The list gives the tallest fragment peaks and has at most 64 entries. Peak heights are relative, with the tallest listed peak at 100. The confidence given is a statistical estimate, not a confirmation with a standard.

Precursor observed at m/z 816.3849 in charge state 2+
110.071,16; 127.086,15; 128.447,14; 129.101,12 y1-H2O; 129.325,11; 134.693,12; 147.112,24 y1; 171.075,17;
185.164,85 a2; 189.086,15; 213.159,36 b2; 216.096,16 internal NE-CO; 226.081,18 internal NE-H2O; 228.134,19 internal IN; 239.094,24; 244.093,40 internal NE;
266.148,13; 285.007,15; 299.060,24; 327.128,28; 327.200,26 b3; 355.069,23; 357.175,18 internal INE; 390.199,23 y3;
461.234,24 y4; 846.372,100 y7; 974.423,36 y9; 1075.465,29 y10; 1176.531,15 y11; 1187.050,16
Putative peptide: VINETTGAPC(cam)QANEK (0.99)
Mass error: -4.2 ppm
Cleavages seen: 9 of 14
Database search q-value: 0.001
Observed mass: 1630.755 Da
Order not shown by the fragments: V1-I2, G7-A8, P9-Q11, N13-E14

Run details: The proteins had been digested by trypsin. The instrument in this experiment was Q Exactive; ions were fragmented by HCD.